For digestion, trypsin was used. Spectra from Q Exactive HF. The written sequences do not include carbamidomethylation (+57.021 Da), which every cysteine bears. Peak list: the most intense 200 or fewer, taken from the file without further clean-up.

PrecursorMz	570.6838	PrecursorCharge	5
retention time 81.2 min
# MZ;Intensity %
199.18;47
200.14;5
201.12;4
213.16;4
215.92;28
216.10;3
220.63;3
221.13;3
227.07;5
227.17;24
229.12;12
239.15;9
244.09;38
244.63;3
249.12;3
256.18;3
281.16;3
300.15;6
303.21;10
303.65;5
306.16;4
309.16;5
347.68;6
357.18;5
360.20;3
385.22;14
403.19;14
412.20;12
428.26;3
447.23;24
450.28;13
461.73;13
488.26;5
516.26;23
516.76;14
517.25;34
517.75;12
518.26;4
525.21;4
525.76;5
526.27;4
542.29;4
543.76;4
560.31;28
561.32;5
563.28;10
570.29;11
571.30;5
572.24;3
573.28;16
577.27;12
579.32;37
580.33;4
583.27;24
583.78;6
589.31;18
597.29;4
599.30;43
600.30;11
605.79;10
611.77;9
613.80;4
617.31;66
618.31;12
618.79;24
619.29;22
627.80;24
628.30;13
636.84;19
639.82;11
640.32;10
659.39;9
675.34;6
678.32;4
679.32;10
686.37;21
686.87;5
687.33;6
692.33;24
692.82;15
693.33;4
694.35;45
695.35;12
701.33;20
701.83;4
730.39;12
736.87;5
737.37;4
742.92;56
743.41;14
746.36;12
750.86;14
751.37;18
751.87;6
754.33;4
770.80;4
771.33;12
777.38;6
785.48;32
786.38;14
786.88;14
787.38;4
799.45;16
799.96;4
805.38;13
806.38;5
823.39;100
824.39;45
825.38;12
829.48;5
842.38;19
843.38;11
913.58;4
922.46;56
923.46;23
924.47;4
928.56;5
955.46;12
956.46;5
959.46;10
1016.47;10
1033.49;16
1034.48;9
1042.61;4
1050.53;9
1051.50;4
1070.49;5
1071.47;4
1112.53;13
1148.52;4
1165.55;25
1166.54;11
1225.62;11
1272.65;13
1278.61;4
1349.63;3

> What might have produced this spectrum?
VREMTLNDGHTFVALDQVEDEFKR (99%)

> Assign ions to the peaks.
LD-CO internal (201.12) | DQ-CO internal (216.10) | TF-CO internal (221.13) | LD internal (229.12) | b2-NH3 (239.15) | DQ internal (244.09) | TF internal (249.12) | b2 (256.18) | y4-H2O++ (281.16) | b5-H2O++ (300.15) | y2 (303.21) | b5++ (309.16) | y5++ (347.68) | LDQ internal (357.18) | b3 (385.22) | y6-H2O++ (403.19) | y6++ (412.20) | y3 (450.28) | y7++ (461.73) | a4 (488.26) | b4 (516.26) | y8-NH3++ (517.25) | y8-NH3++ 13C (517.75) | y8++ (525.76) | y4-H2O (561.32) | b10++ (577.27) | y4 (579.32) | y4 13C (580.33) | y9++ (583.27) | y9++ 13C (583.78) | a5 (589.31) | b5-H2O (599.30) | b5-H2O 13C (600.30) | b5 (617.31) | b5 13C (618.31) | b11-H2O++ (618.79) | b11-H2O++ 13C (619.29) | b11++ (627.80) | b11++ 13C (628.30) | y10++ (639.82) | y10++ 13C (640.32) | y11++ (675.34) | b12-H2O++ (692.33) | b12-H2O++ 13C (692.82) | b12-H2O++ 13C2 (693.33) | y5 (694.35) | y5 13C (695.35) | b12++ (701.33) | b12++ 13C (701.83) | b6 (730.39) | b13++ (750.86) | b13++ 13C (751.37) | b13++ 13C2 (751.87) | b14-H2O++ (777.38) | b14++ (786.38) | b14++ 13C (786.88) | b14++ 13C2 (787.38) | y6-H2O (805.38) | y6-H2O 13C (806.38) | y6 (823.39) | y6 13C (824.39) | y7 (922.46) | y7 13C (923.46) | y7 13C2 (924.47) | b17-H2O++ (955.46) | b8 (959.46) | b9 (1016.47) | y8-NH3 (1033.49) | y8 (1050.53) | y18-H2O++ (1051.50) | y9-NH3 (1148.52) | y9 (1165.55) | y10 (1278.61)

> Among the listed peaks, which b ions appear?
b2, b3, b4, b5, b6, b8, b9, b10, b11, b12, b13 and b14.